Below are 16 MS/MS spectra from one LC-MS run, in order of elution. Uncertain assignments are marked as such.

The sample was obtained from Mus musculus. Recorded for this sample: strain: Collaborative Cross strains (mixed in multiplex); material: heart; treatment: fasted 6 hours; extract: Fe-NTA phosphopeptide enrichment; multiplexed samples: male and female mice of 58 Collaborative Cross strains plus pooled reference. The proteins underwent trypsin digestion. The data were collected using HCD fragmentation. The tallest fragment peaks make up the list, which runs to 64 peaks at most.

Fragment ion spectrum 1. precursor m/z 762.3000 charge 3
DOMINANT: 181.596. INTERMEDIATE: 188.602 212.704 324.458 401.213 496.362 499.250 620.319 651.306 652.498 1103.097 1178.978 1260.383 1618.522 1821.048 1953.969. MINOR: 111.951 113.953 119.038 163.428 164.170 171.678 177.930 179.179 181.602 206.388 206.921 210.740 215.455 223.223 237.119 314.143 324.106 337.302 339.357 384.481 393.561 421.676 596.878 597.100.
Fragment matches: 401.213: y3 +PER, 651.306: y5 +SY, 620.319: b3 +[+304.2071]-EAD
Suggested sequence: [+304.2071]-EADEEDSDEET[+79.9663]SYPER, probability 30% / [+304.2071]-EADEEDS[+79.9663]DEETSYPER, probability 25%
Localization is not certain.

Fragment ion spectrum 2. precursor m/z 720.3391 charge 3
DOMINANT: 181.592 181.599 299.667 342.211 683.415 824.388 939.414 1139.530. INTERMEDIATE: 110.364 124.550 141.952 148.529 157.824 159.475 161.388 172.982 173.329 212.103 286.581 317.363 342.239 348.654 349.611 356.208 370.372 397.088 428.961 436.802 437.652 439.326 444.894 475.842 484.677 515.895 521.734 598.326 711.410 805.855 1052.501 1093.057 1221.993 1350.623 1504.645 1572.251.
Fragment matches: 824.388: y7, 939.414: y8 +D, 1052.501: y9 +L, 1139.530: y10 +S, 1350.623: y12 +PN, 348.654: b3++ +[+304.2071]-S[+79.9663]HS, 598.326: b3-H3PO4, 299.667: b3-H3PO4++, 711.410: b4-H3PO4, 356.208: b4-H3PO4++
Suggested sequence: [+304.2071]-S[+79.9663]HSLPNSLDYAQASER, probability 80% / [+304.2071]-SHS[+79.9663]LPNSLDYAQASER, probability 10%
Localization is not certain.

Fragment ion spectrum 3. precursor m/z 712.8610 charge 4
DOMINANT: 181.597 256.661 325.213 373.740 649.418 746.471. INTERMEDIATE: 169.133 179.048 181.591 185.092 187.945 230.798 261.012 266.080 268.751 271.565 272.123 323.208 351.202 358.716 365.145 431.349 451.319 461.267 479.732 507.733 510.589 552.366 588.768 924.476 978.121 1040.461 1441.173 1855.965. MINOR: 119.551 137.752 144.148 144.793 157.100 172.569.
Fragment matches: 451.319: y1 +K[+304.2071], 552.366: y2 +T, 649.418: y3 +P, 325.213: y3++, 746.471: y4 +P, 373.740: y4++, 1040.461: b7, 461.267: b2-H3PO4, 185.092: int. PS, 272.123: int. PSS, 351.202: int. PGPV
Suggested sequence: [+304.2071]-SS[+79.9663]PPATDPGPVPSSPSQEPPTK[+304.2071], probability 75% / [+304.2071]-S[+79.9663]SPPATDPGPVPSSPSQEPPTK[+304.2071], probability 10%
Localization is not certain.

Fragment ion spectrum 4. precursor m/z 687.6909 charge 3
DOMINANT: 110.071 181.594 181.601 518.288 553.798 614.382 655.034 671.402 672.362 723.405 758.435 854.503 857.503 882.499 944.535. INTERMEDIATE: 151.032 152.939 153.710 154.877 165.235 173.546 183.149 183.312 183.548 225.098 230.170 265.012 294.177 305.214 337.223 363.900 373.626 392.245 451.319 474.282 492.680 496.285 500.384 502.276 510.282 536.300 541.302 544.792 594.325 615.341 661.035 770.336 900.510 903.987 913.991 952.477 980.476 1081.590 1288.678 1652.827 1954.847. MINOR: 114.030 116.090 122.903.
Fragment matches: 451.319: y1 +K[+304.2071], 614.382: y2 +Y, 671.402: y3 +G, 758.435: y4 +S, 857.503: y5 +V, 944.535: y6 +S, 1081.590: y7 +H, 541.302: y7++, 723.405: y11++, 392.245: b1 +[+304.2071]-S, 770.336: b5, 980.476: b7 +PL, 518.288: b3-H3PO4, 615.341: b4-H3PO4, 672.362: b5-H3PO4, 882.499: b7-H3PO4, 510.282: b8-H3PO4++, 553.798: b9-H3PO4++, 952.477: a7, 655.034: prec-H3PO4+++, 225.098: int. HS, 502.276: int. PGPLH, 110.071: imm. H, 305.214: intact tag
Suggested sequence: [+304.2071]-SGS[+79.9663]PGPLHSVSGYK[+304.2071], probability 98%

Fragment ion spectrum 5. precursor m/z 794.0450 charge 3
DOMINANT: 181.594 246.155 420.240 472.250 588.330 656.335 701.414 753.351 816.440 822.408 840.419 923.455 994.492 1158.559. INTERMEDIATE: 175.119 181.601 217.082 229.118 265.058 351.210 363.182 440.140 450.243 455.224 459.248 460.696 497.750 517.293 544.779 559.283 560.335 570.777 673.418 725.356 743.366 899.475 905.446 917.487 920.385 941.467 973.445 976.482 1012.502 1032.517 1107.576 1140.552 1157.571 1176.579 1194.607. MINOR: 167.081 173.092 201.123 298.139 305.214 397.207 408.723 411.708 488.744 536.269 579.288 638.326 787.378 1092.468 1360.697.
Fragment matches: 175.119: y1 +R, 246.155: y2 +A, 472.250: y4 +PE, 559.283: y5 +S, 656.335: y6 +P, 920.385: y8 +PS[+79.9663], 460.696: y8++, 1092.468: y10 +AT, 420.240: b1 +[+304.2071]-D, 517.293: b2 +P, 588.330: b3 +A, 701.414: b4 +L, 816.440: b5 +D, 917.487: b6 +T, 455.224: y4-NH3, 638.326: y6-H2O, 725.356: y7-H3PO4, 363.182: y7-H3PO4++, 822.408: y8-H3PO4, 411.708: y8-H3PO4++, 923.455: y9-H3PO4, 994.492: y10-H3PO4, 497.750: y10-H3PO4++, 1107.576: y11-H3PO4, 1194.607: y12-H3PO4, 899.475: b6-H2O, 1157.571: b9-H2O, 1158.559: b9-NH3, 560.335: a3, 673.418: a4, 173.092: int. AT, 201.123: int. SL, 217.082: int. DT, 229.118: int. LD, 265.058: int. PS[+79.9663], 298.139: int. PEA, 397.207: int. PALD, 305.214: intact tag
Suggested sequence: [+304.2071]-DPALDTNGSLATPS[+79.9663]PSPEAR, probability 95%

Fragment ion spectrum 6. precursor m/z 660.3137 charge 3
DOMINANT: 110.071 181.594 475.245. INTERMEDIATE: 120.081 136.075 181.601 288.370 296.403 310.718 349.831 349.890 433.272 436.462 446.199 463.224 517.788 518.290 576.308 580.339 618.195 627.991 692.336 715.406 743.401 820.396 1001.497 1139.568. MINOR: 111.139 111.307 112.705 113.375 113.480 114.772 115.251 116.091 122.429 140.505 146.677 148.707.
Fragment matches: 463.224: y5, 576.308: y6 +L, 433.272: b1 +[+304.2071]-Q, 580.339: b2 +F, 743.401: b3 +Y, 446.199: y5-NH3, 1001.497: y10-H3PO4, 475.245: b5-H3PO4++, 715.406: a3, 110.071: imm. H, 120.081: imm. F, 136.075: imm. Y
Suggested sequence: [+304.2071]-QFYHS[+79.9663]IQDLSGGSR, probability 99%

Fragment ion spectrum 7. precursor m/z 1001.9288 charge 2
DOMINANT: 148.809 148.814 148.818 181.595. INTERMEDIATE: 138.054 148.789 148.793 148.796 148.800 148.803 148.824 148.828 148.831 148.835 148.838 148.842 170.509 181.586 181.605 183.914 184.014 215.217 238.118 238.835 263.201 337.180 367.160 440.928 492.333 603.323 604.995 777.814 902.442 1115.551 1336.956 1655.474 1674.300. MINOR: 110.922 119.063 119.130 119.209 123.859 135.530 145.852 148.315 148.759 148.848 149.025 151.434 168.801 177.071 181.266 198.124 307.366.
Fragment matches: 603.323: y5, 902.442: y8 +GNQ, 1115.551: y10 +NV
Suggested sequence: [+42.0106]-TSAT[+79.9663]EFENVGNQPPFSR, probability 35% / [+42.0106]-TS[+79.9663]ATEFENVGNQPPFSR, probability 10% / [+42.0106]-T[+79.9663]SATEFENVGNQPPFSR, probability 10%
Localization is not certain.

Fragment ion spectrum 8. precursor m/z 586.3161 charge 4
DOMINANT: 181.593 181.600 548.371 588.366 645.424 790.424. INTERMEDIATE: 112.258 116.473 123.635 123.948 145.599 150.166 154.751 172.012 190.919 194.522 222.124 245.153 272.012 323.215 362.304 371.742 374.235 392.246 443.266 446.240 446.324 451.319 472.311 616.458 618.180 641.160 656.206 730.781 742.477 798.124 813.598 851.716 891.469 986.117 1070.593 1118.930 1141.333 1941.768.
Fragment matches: 451.319: y1 +K[+304.2071], 548.371: y2 +P, 645.424: y3 +P, 323.215: y3++, 742.477: y4 +P, 371.742: y4++, 392.246: b1 +[+304.2071]-S, 588.366: b3 +PV, 790.424: b5 +SD, 891.469: b6 +T, 446.240: y5-H2O++
Suggested sequence: [+304.2071]-SPVSDTLSGALTS[+79.9663]PPPK[+304.2071], probability 65% / [+304.2071]-SPVSDTLS[+79.9663]GALTSPPPK[+304.2071], probability 20% / [+304.2071]-SPVSDTLSGALT[+79.9663]SPPPK[+304.2071], probability 10%
Localization is not certain.

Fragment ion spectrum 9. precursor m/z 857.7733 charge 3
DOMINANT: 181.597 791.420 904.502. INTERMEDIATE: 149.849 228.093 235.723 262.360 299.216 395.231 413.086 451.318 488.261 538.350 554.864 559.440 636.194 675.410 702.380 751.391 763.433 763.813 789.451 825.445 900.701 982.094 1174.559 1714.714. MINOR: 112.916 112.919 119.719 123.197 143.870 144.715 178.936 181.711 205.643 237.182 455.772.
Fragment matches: 451.318: y1 +K[+304.2071], 538.350: y2 +S, 675.410: y3 +H, 789.451: y5 +GG, 395.231: y5++, 488.261: y7++ +AD, 702.380: y11++, 791.420: b5, 904.502: b6 +L
Suggested sequence: [+304.2071]-AQESALPS[+79.9663]PIAFADGGHSK[+304.2071], probability 90%

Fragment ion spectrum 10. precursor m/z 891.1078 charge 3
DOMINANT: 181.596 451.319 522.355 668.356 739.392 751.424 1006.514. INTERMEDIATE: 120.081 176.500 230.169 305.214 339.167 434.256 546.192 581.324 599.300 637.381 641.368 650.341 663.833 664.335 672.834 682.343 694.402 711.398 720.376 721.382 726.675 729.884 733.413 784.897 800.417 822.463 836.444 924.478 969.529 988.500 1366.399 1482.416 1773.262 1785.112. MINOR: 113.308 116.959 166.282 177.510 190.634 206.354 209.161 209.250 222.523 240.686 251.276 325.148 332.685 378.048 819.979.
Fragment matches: 451.319: y1 +K[+304.2071], 522.355: y2 +A, 637.381: y3 +D, 694.402: y4 +G, 751.424: y5 +G, 822.463: y6 +A, 969.529: y7 +F, 434.256: b1 +[+304.2071]-E, 581.324: b2 +F, 668.356: b3 +S, 739.392: b4 +A, 836.444: b5 +P, 733.413: y5-H2O, 650.341: b3-H2O, 721.382: b4-H2O, 1006.514: b7-H3PO4, 711.398: a4, 599.300: int. PTGTLE, 120.081: imm. F, 305.214: intact tag
Suggested sequence: [+304.2071]-EFSAPST[+79.9663]PTGTLEFAGGDAK[+304.2071], probability 55% / [+304.2071]-EFSAPS[+79.9663]TPTGTLEFAGGDAK[+304.2071], probability 30% / [+304.2071]-EFSAPSTPTGT[+79.9663]LEFAGGDAK[+304.2071], probability 5%
Localization is not certain.

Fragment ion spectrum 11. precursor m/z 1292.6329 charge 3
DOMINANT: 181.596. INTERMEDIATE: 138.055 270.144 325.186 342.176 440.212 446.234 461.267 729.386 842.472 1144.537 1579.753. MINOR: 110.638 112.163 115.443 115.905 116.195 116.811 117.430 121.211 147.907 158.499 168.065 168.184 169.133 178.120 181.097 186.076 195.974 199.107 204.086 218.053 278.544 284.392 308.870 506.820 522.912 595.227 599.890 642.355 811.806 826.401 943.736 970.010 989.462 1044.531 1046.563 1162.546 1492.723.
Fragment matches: 446.234: y4, 642.355: y6 +PV, 729.386: y7 +S, 842.472: y8 +I, 1044.531: y10 +SD, 1492.723: y14, 1579.753: y15 +S, 826.401: b5, 989.462: b6 +Y, 342.176: y3-NH3, 461.267: b2-H3PO4, 270.144: int. TAP, 325.186: int. PVQ, 440.212: int. PVQD
Suggested sequence: [+304.2071]-SS[+79.9663]PGLYTAPVQDSLQPTAVSPTYSSDISPVSPSR, probability 70% / [+304.2071]-S[+79.9663]SPGLYTAPVQDSLQPTAVSPTYSSDISPVSPSR, probability 15%
Localization is not certain.

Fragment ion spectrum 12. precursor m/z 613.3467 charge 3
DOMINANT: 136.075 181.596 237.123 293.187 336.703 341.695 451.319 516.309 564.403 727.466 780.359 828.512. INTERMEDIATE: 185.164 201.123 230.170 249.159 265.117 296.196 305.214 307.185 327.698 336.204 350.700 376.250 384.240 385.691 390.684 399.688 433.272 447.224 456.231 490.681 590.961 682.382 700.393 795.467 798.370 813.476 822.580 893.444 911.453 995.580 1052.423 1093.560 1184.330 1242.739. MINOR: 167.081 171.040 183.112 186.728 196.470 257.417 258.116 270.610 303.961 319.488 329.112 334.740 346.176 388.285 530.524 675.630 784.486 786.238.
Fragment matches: 451.319: y1 +K[+304.2071], 564.403: y2 +L, 727.466: y3 +Y, 828.512: y4 +T, 376.250: b1 +[+304.2071]-A, 433.272: b2 +G, 798.370: b5 +T[+79.9663]PS, 911.453: b6 +L, 516.309: b3-H3PO4, 700.393: b5-H3PO4, 780.359: b5-H2O, 813.476: b6-H3PO4, 893.444: b6-H2O, 1093.560: b8-H2O, 183.112: int. SL-H2O, 201.123: int. SL, 237.123: int. TY-CO, 265.117: int. TY, 136.075: imm. Y, 305.214: intact tag
Suggested sequence: [+304.2071]-AGT[+79.9663]PSLVTYLK[+304.2071], probability 99%

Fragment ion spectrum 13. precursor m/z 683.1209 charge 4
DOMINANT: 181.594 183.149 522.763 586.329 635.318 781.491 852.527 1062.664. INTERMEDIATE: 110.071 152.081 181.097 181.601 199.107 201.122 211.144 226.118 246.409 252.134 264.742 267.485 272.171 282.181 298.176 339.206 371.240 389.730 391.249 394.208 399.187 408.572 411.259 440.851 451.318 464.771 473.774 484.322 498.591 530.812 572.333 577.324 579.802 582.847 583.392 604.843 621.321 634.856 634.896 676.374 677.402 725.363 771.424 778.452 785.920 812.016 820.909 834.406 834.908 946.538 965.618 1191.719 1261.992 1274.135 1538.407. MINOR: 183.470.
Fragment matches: 272.171: y2 +PR, 371.240: y3 +V, 484.322: y4 +L, 583.392: y5 +V, 781.491: y7 +PT, 391.249: y7++, 852.527: y8 +A, 965.618: y9 +L, 1062.664: y10 +P, 522.763: b6++, 635.318: b8++ +PQ, 834.406: b12++, 677.402: b3-H3PO4, 339.206: b3-H3PO4++, 778.452: b4-H3PO4, 389.730: b4-H3PO4++, 946.538: b6-H3PO4, 473.774: b6-H3PO4++, 586.329: b8-H3PO4++, 634.856: b9-H3PO4++, 725.363: b10-H2O++, 181.097: int. TP-H2O, 183.149: int. PL-CO, 199.107: int. TP, 201.122: int. TV, 211.144: int. PL, 226.118: int. PQ, 282.181: int. PLA, 298.176: int. PTV, 394.208: int. PAPQ, 399.187: int. PTAE, 411.259: int. PTVL, 834.908: b12++ iso1
Suggested sequence: [+304.2071]-RFS[+79.9663]TPAPQPTAEPLAPTVLVPR, probability 80% / [+304.2071]-RFST[+79.9663]PAPQPTAEPLAPTVLVPR, probability 15%
Localization is not certain.

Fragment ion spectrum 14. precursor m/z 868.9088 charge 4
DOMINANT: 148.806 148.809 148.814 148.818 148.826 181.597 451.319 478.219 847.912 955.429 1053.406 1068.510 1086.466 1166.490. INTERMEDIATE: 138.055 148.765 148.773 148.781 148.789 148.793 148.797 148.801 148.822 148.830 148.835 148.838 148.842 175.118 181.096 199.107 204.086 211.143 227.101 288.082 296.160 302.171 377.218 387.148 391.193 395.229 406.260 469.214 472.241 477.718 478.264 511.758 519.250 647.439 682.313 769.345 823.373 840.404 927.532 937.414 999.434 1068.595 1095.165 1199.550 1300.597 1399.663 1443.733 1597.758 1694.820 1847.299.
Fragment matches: 175.118: y1 +R, 391.193: y3 +SE, 519.250: y4 +Q, 682.313: y5 +Y, 769.345: y6 +S, 999.434: y8 +ET, 1086.466: y9 +S, 1199.550: y10 +L, 1300.597: y11 +T, 1399.663: y12 +V, 1597.758: y14 +PT, 1694.820: y15 +P, 847.912: y15++, 406.260: b1 +[+304.2071]-T, 1053.406: b6, 1166.490: b7 +I, 840.404: b5-H3PO4, 955.429: b6-H3PO4, 1068.510: b7-H3PO4, 288.082: int. DDG, 296.160: int. PPT, 302.171: int. TVT, 387.148: int. DDGV, 395.229: int. PPTV
Suggested sequence: [+304.2071]-TYS[+79.9663]SDDILDDGVLPPTVTLSETSYQSER, probability 65% / [+304.2071]-TYSS[+79.9663]DDILDDGVLPPTVTLSETSYQSER, probability 35%
Localization is not certain.

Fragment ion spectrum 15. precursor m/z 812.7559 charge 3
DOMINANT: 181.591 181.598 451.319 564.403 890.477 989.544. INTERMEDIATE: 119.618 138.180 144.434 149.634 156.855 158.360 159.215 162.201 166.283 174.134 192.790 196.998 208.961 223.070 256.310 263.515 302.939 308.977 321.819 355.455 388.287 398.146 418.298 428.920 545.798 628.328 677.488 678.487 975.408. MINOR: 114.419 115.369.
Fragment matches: 451.319: y1 +K[+304.2071], 564.403: y2 +I, 677.488: y3 +I, 418.298: b1 +[+304.2071]-L, 890.477: b5, 989.544: b6 +V
Suggested sequence: [+304.2071]-LELDDVTS[+79.9663]NMEQIIK[+304.2071], probability 80% / [+304.2071]-LELDDVT[+79.9663]SNMEQIIK[+304.2071], probability 5%
Localization is not certain.

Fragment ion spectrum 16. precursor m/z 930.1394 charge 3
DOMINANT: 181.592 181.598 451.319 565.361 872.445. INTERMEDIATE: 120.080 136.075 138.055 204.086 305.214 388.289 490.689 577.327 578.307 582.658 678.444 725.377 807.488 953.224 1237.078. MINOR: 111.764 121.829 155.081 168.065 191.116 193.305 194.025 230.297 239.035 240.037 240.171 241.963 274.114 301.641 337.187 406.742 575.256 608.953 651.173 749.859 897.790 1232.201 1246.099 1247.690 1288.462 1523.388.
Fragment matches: 451.319: y1 +K[+304.2071], 565.361: y2 +N, 678.444: y3 +I, 807.488: y4 +E, 578.307: b3 +[+304.2071]-SAD, 725.377: b4 +F, 872.445: b5 +F, 120.080: imm. F, 305.214: intact tag
Suggested sequence: [+304.2071]-SADFFPGLSAFLS[+79.9663]QEEINK[+304.2071], probability 50% / [+304.2071]-SADFFPGLS[+79.9663]AFLSQEEINK[+304.2071], probability 40%
Localization is not certain.